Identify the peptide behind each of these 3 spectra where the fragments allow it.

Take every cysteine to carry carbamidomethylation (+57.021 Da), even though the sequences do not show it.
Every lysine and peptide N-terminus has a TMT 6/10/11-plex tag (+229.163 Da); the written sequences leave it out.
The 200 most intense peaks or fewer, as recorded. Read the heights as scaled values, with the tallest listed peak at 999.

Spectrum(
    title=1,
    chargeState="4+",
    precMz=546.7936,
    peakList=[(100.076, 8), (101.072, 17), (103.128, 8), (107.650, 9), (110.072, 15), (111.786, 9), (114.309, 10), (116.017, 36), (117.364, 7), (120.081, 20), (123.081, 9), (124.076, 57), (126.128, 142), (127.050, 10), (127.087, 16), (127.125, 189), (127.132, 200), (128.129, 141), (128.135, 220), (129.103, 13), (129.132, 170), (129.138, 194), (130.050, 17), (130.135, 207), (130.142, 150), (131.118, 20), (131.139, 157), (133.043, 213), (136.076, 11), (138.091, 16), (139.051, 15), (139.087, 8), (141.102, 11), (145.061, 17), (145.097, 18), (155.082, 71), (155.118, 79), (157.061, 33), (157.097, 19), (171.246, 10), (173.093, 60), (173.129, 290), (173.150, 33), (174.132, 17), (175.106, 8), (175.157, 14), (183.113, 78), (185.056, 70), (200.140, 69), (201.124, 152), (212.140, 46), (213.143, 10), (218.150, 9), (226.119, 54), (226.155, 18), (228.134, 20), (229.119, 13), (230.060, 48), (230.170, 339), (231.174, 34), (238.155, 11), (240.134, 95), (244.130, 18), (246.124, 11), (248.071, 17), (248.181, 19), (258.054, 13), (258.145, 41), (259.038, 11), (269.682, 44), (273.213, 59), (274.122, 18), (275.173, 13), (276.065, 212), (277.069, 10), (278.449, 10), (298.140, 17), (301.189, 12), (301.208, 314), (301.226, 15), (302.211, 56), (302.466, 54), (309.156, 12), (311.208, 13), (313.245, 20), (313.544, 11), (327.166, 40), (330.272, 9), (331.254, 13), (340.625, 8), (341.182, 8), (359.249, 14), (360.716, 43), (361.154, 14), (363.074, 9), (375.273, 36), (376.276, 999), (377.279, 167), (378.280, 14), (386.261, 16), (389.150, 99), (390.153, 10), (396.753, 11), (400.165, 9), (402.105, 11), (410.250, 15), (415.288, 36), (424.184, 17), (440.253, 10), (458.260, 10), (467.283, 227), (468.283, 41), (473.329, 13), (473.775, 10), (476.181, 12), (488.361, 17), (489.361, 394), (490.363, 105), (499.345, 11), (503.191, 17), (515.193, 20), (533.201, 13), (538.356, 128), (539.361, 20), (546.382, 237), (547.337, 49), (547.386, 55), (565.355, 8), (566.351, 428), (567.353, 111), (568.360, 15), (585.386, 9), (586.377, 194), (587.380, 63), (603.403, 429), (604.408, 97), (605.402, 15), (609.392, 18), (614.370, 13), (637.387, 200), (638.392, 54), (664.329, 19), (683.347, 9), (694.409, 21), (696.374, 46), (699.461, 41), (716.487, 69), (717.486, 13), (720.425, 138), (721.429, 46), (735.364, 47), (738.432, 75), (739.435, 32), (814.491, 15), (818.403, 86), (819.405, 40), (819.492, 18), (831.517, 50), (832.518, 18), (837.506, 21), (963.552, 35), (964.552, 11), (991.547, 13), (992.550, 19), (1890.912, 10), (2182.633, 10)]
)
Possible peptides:
#1 APS(ph)VATVGSICDLNLK selected as M+1 (firm)
Mods: phosphorylation on S3 | Calculated mass: 2182.1475 Da
Identified fragments: 126.128 = tag reporter, 127.050 = GS-H2O internal, 127.125 = tag reporter, 127.132 = tag reporter, 128.129 = tag reporter, 128.135 = tag reporter, 129.103 = VG-CO internal, 129.132 = tag reporter, 129.138 = tag reporter, 130.135 = tag reporter, 130.142 = tag reporter, 131.139 = tag reporter, 133.043 = immonium C(cam), 145.061 = GS internal, 145.097 = AT-CO internal, 155.082 = AT-H2O internal, 157.097 = VG internal, 173.093 = AT internal, 173.129 = TV-CO internal, 174.132 = TV-CO internal isotope, 183.113 = TV-H2O internal, 200.140 = LN-CO internal, 201.124 = TV internal, 226.119 = VGS-H2O internal, 228.134 = LN internal, 229.119 = DL internal, 230.170 = cleaved tag, 231.174 = cleaved tag isotope, 240.134 = TVG-H2O internal, 244.130 = VGS internal, 246.124 = IC-CO internal, 248.071 = CD-CO internal, 258.145 = TVG internal, 273.213 = a1+, 274.122 = IC internal, 276.065 = CD internal, 277.069 = CD internal isotope, 301.208 = b1+, 302.211 = b1+ isotope, 359.249 = y1-NH3+, 361.154 = SIC internal, 376.276 = y1+, 377.279 = y1+ isotope, 378.280 = y1+ 2nd isotope, 389.150 = ICD internal, 390.153 = ICD internal isotope, 467.283 = b3-H3PO4+, 468.283 = b3-H3PO4+ isotope, 476.181 = SICD internal, 489.361 = y2+, 490.363 = y2+ isotope, 503.191 = CDLN internal, 566.351 = b4-H3PO4+, 567.353 = b4-H3PO4+ isotope, 568.360 = b4-H3PO4+ 2nd isotope, 585.386 = y3-H2O+, 586.377 = y3-NH3+, 587.380 = y3-NH3+ isotope, 603.403 = y3+, 604.408 = y3+ isotope, 605.402 = y3+ 2nd isotope, 637.387 = b5-H3PO4+, 638.392 = b5-H3PO4+ isotope, 664.329 = b4+, 699.461 = y4-NH3+, 716.487 = y4+, 717.486 = y4+ isotope, 735.364 = b5+, 738.432 = b6-H3PO4+, 739.435 = b6-H3PO4+ isotope, 814.491 = y5-NH3+, 818.403 = b6-H2O+, 819.405 = b6-H2O+ isotope, 831.517 = y5+, 832.518 = y5+ isotope, 837.506 = b7-H3PO4+, 991.547 = y6+, 992.550 = y6+ isotope

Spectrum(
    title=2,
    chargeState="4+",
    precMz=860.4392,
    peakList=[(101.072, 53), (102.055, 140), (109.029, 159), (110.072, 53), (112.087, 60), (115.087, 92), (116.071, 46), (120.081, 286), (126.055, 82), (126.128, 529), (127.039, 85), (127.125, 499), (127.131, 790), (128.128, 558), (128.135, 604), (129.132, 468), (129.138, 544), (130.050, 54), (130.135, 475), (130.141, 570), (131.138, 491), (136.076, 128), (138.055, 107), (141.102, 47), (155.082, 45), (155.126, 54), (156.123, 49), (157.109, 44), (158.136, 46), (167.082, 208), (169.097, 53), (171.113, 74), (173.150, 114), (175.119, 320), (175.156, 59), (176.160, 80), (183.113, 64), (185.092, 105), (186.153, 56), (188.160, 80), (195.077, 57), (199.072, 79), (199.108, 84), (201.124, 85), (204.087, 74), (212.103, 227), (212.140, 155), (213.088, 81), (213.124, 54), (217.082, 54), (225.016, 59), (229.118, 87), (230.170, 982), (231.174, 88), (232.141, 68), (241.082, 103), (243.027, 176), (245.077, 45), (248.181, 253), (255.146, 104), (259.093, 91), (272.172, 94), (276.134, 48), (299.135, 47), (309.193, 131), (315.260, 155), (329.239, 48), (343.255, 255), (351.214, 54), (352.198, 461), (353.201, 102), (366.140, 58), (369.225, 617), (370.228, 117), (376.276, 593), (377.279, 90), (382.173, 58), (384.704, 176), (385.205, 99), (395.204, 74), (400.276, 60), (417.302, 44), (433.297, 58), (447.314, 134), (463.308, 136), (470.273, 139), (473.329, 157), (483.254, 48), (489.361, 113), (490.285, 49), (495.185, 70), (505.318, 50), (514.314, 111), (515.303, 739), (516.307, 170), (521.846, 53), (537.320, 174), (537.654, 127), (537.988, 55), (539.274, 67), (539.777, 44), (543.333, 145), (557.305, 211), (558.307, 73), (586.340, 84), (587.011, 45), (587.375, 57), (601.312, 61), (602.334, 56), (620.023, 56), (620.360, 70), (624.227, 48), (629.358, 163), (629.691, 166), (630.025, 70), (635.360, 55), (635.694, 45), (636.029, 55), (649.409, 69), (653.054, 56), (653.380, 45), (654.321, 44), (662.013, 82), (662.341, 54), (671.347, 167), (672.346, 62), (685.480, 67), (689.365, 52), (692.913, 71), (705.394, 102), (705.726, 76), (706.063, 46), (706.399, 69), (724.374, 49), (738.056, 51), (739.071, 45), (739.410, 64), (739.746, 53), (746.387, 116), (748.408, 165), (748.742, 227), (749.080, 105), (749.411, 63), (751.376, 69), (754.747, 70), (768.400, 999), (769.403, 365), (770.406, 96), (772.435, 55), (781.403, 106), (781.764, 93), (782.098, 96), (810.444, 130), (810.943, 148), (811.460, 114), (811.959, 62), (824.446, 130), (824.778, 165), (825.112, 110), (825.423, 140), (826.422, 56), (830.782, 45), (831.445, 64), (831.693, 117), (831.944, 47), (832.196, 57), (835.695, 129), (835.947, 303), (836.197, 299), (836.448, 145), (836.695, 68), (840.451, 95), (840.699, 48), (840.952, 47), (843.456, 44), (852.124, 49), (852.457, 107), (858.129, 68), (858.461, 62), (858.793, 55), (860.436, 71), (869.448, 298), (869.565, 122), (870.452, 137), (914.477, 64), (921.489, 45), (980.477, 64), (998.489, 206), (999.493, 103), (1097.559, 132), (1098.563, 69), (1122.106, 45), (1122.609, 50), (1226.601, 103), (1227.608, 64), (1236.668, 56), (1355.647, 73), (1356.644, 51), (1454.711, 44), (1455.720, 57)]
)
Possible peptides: none found

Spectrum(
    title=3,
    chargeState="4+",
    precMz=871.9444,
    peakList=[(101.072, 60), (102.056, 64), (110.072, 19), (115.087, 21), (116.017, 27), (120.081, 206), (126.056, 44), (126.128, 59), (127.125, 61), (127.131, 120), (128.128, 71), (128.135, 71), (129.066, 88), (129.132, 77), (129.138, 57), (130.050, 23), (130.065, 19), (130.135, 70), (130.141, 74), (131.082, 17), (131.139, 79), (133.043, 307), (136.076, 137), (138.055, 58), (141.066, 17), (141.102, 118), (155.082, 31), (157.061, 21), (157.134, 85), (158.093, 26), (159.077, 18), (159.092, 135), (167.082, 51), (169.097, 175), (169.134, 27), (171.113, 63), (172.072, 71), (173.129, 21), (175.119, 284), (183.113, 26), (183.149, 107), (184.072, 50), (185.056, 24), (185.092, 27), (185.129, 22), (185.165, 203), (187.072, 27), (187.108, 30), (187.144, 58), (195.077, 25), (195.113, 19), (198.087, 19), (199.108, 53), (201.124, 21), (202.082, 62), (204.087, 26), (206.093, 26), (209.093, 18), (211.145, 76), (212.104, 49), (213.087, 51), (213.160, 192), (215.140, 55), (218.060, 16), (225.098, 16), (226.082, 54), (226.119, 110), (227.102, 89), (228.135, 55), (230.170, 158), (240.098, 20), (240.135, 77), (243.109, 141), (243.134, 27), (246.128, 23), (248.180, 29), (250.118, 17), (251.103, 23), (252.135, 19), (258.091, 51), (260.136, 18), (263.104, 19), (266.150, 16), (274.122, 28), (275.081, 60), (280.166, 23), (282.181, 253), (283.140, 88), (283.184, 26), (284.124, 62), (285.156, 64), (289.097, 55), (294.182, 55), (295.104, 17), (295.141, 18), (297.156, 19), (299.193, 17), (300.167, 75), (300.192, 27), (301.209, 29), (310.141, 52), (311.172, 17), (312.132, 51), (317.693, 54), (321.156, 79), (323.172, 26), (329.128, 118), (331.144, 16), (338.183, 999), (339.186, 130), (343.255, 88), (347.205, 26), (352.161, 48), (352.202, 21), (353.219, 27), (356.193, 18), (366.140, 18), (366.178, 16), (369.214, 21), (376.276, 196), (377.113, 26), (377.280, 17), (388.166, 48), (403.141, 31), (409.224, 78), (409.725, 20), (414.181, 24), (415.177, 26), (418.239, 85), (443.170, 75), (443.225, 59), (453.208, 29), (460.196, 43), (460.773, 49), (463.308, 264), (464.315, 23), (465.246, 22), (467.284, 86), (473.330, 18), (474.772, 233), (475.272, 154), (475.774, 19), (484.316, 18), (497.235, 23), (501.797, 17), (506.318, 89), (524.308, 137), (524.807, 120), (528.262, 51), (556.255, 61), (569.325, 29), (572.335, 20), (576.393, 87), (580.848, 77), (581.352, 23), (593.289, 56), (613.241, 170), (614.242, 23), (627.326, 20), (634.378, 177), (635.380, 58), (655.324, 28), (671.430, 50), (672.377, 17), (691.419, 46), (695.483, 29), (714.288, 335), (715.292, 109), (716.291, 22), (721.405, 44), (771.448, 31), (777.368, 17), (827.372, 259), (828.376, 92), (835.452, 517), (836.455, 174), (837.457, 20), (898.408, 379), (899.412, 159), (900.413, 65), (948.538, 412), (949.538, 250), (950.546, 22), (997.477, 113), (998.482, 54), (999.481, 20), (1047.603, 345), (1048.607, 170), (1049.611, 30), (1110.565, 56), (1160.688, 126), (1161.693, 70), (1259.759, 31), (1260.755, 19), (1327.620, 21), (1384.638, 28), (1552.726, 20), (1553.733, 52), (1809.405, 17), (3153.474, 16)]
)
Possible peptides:
#1 LYQSNLVLVSAINGACPAGGCLVALTCDYR (firm)
Mods: only the fixed ones | Calculated mass: 3483.7516 Da
Identified fragments: 101.072 = immonium Q, 126.128 = tag reporter, 127.125 = tag reporter, 127.131 = tag reporter, 128.128 = tag reporter, 128.135 = tag reporter, 129.066 = GA internal, 129.132 = tag reporter, 129.138 = tag reporter, 130.135 = tag reporter, 130.141 = tag reporter, 131.082 = SA-CO internal, 131.139 = tag reporter, 133.043 = immonium C(cam), 136.076 = immonium Y, 141.066 = SA-H2O internal, 141.102 = PA-CO internal, 157.134 = AI-CO internal, 158.093 = y1-NH3+, 159.077 = SA internal, 169.097 = PA internal, 171.113 = VA internal, 172.072 = NG internal, 175.119 = y1+, 184.072 = SN-H2O internal, 185.129 = AI internal, 185.165 = LV-CO internal, 187.108 = VS internal, 187.144 = LT-CO internal, 202.082 = SN internal, 213.160 = LV internal, 215.140 = LT internal, 218.060 = GC internal, 226.119 = PAG internal, 228.135 = NL internal, 230.170 = cleaved tag, 243.109 = NGA internal, 246.128 = CL-CO internal, 258.091 = CP internal, 274.122 = CL internal, 275.081 = GGC internal, 282.181 = LVS-H2O internal, 283.140 = PAGG internal, 283.184 = LVS-H2O internal isotope, 285.156 = ING internal, 289.097 = GAC internal, 300.192 = LVS internal, 321.156 = y2-NH3+, 329.128 = ACP internal, 331.144 = GCL internal, 338.183 = y2+, 339.186 = y2+ isotope, 343.255 = b1+, 356.193 = AING internal, 377.113 = TCD internal, 388.166 = GGCL internal, 403.141 = NGAC internal, 443.170 = PAGGC internal, 443.225 = QSNL internal, 453.208 = y3+, 506.318 = b2+, 556.255 = PAGGCL internal, 613.241 = y4+, 614.242 = y4+ isotope, 634.378 = b3+, 635.380 = b3+ isotope, 714.288 = y5+, 715.292 = y5+ isotope, 716.291 = y5+ 2nd isotope, 721.405 = b4+, 827.372 = y6+, 828.376 = y6+ isotope, 835.452 = b5+, 836.455 = b5+ isotope, 837.457 = b5+ 2nd isotope, 898.408 = y7+, 899.412 = y7+ isotope, 900.413 = y7+ 2nd isotope, 948.538 = b6+, 949.538 = b6+ isotope, 950.546 = b6+ 2nd isotope, 997.477 = y8+, 998.482 = y8+ isotope, 999.481 = y8+ 2nd isotope, 1047.603 = b7+, 1048.607 = b7+ isotope, 1049.611 = b7+ 2nd isotope, 1110.565 = y9+, 1160.688 = b8+, 1161.693 = b8+ isotope, 1259.759 = b9+, 1260.755 = b9+ isotope, 1327.620 = y11+, 1384.638 = y12+, 1552.726 = y14+

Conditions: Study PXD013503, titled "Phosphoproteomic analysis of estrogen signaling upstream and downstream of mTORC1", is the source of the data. Sample species: Homo sapiens. The experiment used Q Exactive as its mass spectrometer.